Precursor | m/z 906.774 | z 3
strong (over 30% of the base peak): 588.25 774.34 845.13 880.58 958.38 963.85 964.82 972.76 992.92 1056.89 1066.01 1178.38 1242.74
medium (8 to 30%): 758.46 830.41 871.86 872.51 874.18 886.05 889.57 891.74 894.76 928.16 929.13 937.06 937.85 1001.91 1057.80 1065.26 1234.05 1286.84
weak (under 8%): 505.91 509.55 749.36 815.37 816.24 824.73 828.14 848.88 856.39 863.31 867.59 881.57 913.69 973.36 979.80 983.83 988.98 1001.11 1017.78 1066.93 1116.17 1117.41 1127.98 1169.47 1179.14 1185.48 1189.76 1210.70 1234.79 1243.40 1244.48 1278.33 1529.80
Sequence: GVHMAM[Oxidation]DFLTANTQNILAGEPQESK
Reliability: 0.50
Other candidates: GVHM[Oxidation]AMDFLTANTQNILAGEPQESK [0.50]
The fragments leave the site open.
Neutral mass: 2717.300 Da
Fragment ions for the leading candidate: 588.25 y5; 774.34 y7 +GE; 845.13 y8 +A; 958.38 y9 +L; 1185.48 y11 +NI; 880.58 b16^2+; 972.76 b18^2+ +LA; 1001.91 b19^2+ +G; 1066.01 b20^2+ +E; 1178.38 b22^2+ +PQ; 1242.74 b23^2+ +E; 1286.84 b24^2+ +S; 815.37 b15-H2O^2+; 871.86 b16-H2O^2+; 963.85 b18-H2O^2+; 1056.89 b20-H2O^2+; 1234.05 b23-H2O^2+; 758.46 b14-H2O^2+ or b7

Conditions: organism=Trichococcus patagoniensis. Sample details: strain: DSM 18806T; material: cells; treatment: growth at 30 °C; extract: French press lysate, in-gel tryptic digest; fraction: gel slice b. Digest: trypsin. Spectra were acquired by CID fragmentation; the instrument was LTQ Orbitrap. Fragment tolerance: 0.5 m/z.